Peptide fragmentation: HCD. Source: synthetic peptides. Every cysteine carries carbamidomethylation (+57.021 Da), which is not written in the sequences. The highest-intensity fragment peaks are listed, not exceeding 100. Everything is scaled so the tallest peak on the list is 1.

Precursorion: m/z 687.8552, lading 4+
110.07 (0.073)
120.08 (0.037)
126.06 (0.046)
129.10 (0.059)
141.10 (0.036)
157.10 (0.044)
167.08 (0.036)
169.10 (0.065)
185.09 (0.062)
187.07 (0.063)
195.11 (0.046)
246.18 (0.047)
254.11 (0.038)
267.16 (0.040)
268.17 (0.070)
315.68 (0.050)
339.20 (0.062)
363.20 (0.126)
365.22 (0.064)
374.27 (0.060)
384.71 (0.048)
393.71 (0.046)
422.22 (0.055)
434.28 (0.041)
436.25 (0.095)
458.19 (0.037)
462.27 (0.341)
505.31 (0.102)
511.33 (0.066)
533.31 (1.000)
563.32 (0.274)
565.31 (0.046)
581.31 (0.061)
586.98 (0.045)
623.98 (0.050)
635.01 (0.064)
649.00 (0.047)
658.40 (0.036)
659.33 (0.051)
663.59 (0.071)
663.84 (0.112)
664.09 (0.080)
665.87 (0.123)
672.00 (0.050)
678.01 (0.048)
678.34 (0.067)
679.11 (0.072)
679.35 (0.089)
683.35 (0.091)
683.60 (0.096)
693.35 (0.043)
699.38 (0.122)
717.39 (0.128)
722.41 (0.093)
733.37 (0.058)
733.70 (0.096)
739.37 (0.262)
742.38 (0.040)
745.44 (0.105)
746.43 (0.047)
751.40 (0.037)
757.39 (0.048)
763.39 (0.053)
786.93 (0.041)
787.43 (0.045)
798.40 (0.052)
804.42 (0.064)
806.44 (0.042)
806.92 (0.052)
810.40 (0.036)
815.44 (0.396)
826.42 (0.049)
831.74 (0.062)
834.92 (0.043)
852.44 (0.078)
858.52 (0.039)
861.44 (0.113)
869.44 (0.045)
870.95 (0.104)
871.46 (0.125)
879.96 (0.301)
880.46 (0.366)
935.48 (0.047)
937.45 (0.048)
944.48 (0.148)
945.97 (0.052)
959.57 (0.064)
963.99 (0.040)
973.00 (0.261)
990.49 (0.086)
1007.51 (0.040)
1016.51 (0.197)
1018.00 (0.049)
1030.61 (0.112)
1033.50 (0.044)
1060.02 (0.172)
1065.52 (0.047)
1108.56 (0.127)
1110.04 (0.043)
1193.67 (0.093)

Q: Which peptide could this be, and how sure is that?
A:
* PPPAVAPSSGEEGELHYATLSFHKVK 99%

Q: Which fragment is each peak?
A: 246.18: y2 | 374.27: y3 | 511.33: y4 | 658.40: y5 | 745.44: y6 | 858.52: y7 | 959.57: y8 | 1030.61: y9 | 1193.67: y10 | 665.87: y11(2+) | 722.41: y12(2+) | 786.93: y13(2+) | 815.44: y14(2+) | 879.96: y15(2+) | 586.98: y15(3+) | 944.48: y16(2+) | 973.00: y17(2+) | 649.00: y17(3+) | 1016.51: y18(2+) | 678.01: y18(3+) | 1060.02: y19(2+) | 1108.56: y20(2+) | 739.37: y20(3+) | 663.59: y25(4+) | 195.11: b2 | 363.20: b4 | 462.27: b5 | 533.31: b6 | 717.39: b8 | 804.42: b9 | 861.44: b10 | 990.49: b11 | 129.10: y1-H2O | 806.44: y14-H2O(2+) | 806.92: y14-NH3(2+) | 870.95: y15-H2O(2+) | 871.46: y15-NH3(2+) | 935.48: y16-H2O(2+) | 963.99: y17-H2O(2+) | 1007.51: y18-H2O(2+) | 699.38: b8-H2O | 434.28: a5 | 505.31: a6 | 683.35: p-H2O(4+) | 683.60: p-NH3(4+) | 141.10: PA-CO internal | 157.10: PS-CO internal | 167.08: PS-H2O internal | 169.10: PA internal | 185.09: PS internal | 187.07: GE internal | 268.17: PAV internal | 339.20: PAVA internal | 365.22: PPAV internal | 436.25: PPAVA internal | 458.19: PSSGE internal | 110.07: imm. H | 120.08: imm. F | 663.84: y25(4+) isotope | 664.09: y25(4+) 2nd isotope | 678.34: y18(3+) isotope | 787.43: y13(2+) isotope | 880.46: y15(2+) isotope